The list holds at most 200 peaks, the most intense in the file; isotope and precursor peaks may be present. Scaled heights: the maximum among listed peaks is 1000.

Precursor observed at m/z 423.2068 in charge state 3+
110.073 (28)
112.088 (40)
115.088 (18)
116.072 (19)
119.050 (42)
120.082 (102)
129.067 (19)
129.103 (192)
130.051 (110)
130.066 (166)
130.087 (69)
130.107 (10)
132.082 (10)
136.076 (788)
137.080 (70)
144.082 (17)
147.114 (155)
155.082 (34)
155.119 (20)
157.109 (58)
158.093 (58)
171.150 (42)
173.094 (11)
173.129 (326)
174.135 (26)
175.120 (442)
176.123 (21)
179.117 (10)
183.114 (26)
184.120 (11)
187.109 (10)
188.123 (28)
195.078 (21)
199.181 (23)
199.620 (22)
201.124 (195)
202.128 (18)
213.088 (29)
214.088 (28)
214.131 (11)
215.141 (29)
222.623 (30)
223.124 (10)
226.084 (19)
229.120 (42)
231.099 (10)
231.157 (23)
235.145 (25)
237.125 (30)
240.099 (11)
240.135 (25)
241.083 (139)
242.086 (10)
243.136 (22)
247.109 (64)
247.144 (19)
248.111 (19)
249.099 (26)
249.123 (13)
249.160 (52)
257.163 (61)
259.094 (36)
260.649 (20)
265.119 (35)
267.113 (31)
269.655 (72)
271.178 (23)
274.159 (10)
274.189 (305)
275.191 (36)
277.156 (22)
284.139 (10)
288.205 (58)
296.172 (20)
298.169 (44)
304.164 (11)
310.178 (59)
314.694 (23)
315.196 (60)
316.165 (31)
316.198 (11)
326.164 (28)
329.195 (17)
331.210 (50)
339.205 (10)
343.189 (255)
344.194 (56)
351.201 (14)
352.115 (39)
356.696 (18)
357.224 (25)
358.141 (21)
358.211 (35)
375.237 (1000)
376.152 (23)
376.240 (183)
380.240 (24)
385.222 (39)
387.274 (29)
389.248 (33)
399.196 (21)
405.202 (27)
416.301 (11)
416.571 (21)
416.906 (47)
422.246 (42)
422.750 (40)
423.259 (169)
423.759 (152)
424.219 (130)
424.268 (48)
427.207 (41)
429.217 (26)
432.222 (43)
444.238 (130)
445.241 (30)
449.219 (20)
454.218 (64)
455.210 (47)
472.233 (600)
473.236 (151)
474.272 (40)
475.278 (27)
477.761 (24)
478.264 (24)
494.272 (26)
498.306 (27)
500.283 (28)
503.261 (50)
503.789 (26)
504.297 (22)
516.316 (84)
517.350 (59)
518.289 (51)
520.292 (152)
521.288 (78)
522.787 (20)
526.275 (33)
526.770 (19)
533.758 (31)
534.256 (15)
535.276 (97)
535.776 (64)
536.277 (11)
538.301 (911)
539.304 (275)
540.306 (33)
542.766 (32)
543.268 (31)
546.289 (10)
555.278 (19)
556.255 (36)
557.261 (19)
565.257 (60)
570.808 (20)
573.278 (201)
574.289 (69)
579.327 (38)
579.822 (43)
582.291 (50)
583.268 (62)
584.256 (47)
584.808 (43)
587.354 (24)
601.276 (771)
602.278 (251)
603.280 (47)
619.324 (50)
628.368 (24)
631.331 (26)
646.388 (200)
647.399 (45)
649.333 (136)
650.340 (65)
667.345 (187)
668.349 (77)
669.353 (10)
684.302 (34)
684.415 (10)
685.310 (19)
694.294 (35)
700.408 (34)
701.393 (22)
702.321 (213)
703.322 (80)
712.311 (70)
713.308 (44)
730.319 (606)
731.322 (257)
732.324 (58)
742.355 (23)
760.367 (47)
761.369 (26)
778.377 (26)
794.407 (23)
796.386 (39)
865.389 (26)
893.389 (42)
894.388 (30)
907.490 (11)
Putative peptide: RWEEEYTVR
Confidence: confident, 99%
Mods: none; Chemical formula: C56H82N16O18; Calculated monoisotopic mass: 1266.5993 Da; Error: -0.6 ppm; Bond coverage: 8 of 8; Taxon: Homo sapiens; Measured neutral mass: 1266.599 Da
Assignments:
375.237  y3+
538.301  y4+
136.076  immonium Y
601.276  b4+
730.319  b5+
472.233  b3+
175.120  y1+
173.129  internal TV-CO
274.189  y2+
539.304  y4+ M+1
731.322  b5+ M+1
343.189  b2+
602.278  b4+ M+1
702.321  a5+
573.278  a4+
201.124  internal TV
667.345  y5+
376.240  y3+ M+1
520.292  y4-H2O+
473.236  b3+ M+1
241.083  internal EE-H2O
649.333  y5-H2O+
444.238  a3+
703.322  a5+ M+1
668.349  y5+ M+1
269.655  y4++
712.311  b5-H2O+
137.080  immonium Y M+1
650.340  y5-H2O+ M+1
454.218  b3-H2O+
247.109  internal YT-H2O
583.268  b4-H2O+
257.163  y2-NH3+
315.196  a2+
158.093  y1-NH3+
157.109  y1-H2O+
732.324  b5+ M+2
344.194  b2+ M+1
455.210  b3-NH3+
603.280  b4+ M+2
713.308  b5-H2O+ M+1
893.389  b6+
112.088  immonium R-NH3
796.386  y6+
259.094  internal EE
556.255  y8++
275.191  y2+ M+1
265.119  internal YT
358.211  y3-NH3+
540.306  y4+ M+2
445.241  a3+ M+1
894.388  b6+ M+1
237.125  internal YT-CO
326.164  b2-NH3+
188.123  y3++
865.389  a6+
174.135  internal TV-CO M+1
183.114  internal TV-H2O
778.377  y6-H2O+
357.224  y3-H2O+
176.123  y1+ M+1
260.649  y4-H2O++
248.111  internal YT-H2O M+1
202.128  internal TV M+1
316.198  a2+ M+1
242.086  internal EE-H2O M+1
231.099  internal EE-CO
669.353  y5+ M+2
179.117  y3-H2O++

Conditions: Organism(s): Homo sapiens. Digestion was done with trypsin. Fragmentation type: HCD.